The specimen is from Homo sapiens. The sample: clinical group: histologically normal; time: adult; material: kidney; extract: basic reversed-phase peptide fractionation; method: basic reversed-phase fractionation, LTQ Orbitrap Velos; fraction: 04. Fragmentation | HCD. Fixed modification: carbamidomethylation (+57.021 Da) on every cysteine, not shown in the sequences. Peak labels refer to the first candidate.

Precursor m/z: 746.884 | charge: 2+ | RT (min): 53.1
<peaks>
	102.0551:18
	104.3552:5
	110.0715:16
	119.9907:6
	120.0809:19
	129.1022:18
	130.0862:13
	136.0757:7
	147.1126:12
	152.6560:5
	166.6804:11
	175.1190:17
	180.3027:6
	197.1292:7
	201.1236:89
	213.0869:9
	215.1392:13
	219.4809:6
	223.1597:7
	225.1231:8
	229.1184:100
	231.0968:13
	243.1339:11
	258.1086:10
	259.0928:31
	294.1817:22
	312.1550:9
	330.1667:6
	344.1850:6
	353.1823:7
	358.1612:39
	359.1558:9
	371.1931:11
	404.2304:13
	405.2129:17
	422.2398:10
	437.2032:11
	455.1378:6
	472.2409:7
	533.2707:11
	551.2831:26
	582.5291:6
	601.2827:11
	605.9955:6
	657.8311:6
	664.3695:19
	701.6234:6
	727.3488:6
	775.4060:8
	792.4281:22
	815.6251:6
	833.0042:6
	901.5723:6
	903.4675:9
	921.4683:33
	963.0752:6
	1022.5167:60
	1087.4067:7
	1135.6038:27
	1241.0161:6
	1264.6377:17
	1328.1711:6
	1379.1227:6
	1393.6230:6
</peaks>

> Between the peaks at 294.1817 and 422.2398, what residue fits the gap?
Here the gap is 128.0581, a match for glutamine (Q) with its residue mass of 128.0586.

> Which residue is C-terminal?
K, that is, lysine.

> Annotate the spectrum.
m/z 102.06: imm(E)
m/z 120.08: imm(F)
m/z 129.10: y1-H2O
m/z 130.09: y1-NH3
m/z 147.11: y1
m/z 197.13: int LT-H2O
m/z 201.12: a2
m/z 213.09: int TE-H2O
m/z 215.14: int LT
m/z 225.12: int EL-H2O
m/z 229.12: b2
m/z 231.10: int TE
m/z 243.13: int EL
m/z 258.11: int EQ
m/z 259.09: int EE
m/z 294.18: y2
m/z 330.17: a3
m/z 344.19: int ELT
m/z 353.18: int EQL-H2O
m/z 358.16: b3
m/z 359.16: int TEQ
m/z 371.19: int EQL
m/z 404.23: y3-H2O
m/z 405.21: y3-NH3
m/z 422.24: y3
m/z 472.24: int LTEQ
m/z 533.27: y4-H2O
m/z 551.28: y4
m/z 664.37: y5
m/z 775.41: y6-NH3
m/z 792.43: y6
m/z 921.47: y7
m/z 1022.52: y8
m/z 1135.60: y9
m/z 1264.64: y10

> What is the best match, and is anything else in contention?
VEELTEQLEQFK
Est. probability: 0.99